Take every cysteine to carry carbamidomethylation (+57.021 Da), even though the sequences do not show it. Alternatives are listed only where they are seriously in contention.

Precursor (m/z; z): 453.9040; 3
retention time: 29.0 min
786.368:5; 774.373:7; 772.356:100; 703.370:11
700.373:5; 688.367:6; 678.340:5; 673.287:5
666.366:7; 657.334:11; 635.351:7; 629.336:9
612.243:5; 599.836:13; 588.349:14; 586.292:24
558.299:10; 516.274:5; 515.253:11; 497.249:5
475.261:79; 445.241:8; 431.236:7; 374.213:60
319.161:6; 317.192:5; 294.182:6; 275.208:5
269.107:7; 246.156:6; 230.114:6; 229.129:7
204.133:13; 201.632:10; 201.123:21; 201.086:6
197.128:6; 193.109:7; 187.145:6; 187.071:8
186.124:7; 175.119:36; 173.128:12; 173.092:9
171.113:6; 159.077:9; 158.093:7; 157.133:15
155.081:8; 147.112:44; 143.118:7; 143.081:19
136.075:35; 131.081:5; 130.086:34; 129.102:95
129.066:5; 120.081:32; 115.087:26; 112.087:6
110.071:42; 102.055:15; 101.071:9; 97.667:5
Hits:
1. ARGETAADITGAAR (confident, 99%)
Theoretical neutral mass: 1358.6902 Da
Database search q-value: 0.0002
Measured neutral mass: 1358.690 Da
What each peak is: 102.055 [Imm-E], 112.087 [Imm-R-NH3], 158.093 [y1-NH3], 175.119 [y1], 229.129 [y2-NH3], 230.114 [internal TGA], 246.156 [y2], 317.192 [y3], 374.213 [y4], 475.261 [y5], 497.249 [b5-H2O], 515.253 [b5], 558.299 [a6], 586.292 [b6], 588.349 [y6], 629.336 [a7], 657.334 [b7], 703.370 [y7], 772.356 [b8]

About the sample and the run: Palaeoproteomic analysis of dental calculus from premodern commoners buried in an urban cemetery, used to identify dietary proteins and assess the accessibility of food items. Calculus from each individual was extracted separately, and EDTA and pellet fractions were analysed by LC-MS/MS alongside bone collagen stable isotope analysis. Experimental condition: organism: Homo sapiens; material: dental calculus (archaeological). Digestion enzyme: trypsin. Tandem mass spectra were obtained on Q Exactive Plus by means of HCD fragmentation.